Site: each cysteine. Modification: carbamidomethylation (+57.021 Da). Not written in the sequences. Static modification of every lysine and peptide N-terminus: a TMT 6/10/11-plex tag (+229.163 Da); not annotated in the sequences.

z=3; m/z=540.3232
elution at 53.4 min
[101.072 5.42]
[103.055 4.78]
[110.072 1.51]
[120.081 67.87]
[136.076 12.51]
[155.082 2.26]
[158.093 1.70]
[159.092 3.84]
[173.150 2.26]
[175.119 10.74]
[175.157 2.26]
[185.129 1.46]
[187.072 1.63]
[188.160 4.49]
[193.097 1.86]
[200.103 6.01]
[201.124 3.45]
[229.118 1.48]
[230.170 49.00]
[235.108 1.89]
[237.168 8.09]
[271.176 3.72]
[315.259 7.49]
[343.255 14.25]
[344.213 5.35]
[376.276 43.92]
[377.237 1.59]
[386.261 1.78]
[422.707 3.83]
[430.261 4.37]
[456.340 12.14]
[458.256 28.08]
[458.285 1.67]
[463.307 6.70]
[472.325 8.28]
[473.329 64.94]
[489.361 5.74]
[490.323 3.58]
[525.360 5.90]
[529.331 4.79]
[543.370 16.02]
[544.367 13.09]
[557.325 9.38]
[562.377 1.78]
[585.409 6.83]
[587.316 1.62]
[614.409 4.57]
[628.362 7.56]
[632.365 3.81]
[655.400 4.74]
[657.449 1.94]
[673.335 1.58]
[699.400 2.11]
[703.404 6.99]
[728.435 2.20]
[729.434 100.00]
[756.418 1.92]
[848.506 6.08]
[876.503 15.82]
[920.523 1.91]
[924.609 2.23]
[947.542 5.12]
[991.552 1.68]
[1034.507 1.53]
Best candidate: LLSADFAQAPK [99%]
Modified residues: only the fixed ones
Calculated monoisotopic mass: 1617.9496 Da
Precursor mass error: -1.1 ppm
Explained intensity: 71%
Protein: Thioredoxin-like 1 (txnl1, F6NTA0)
Species: Danio rerio
Measured neutral mass: 1617.948 Da
Annotated peaks: 376.276 [y1], 473.329 [y2], 237.168 [y2++], 544.367 [y3], 343.255 [b1], 456.340 [b2], 543.370 [b3], 614.409 [b4], 729.434 [b5], 876.503 [b6], 947.542 [b7], 655.400 [y4-NH3], 525.360 [b3-H2O], 315.259 [a1], 848.506 [a6], 187.072 [AD internal], 200.103 [AQ internal], 201.124 [LS internal], 101.072 [imm. Q], 120.081 [imm. F], 230.170 [cleaved tag]
Probable second peptide in the scan: NNVAAGYDIALLR, 3+, precursor 540.31. Ions: 175.119 [y1], 458.256 [b2], 472.325 [y4], 557.325 [b3], 585.409 [y5], 628.362 [b4], 699.400 [b5], 756.418 [b6], 920.523 [y8], 991.552 [y9], 1034.507 [b8]

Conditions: Source species: Danio rerio. Conditions of this sample: material: testis; time: 21 days exposure. The protease here was trypsin. Run on Q Exactive.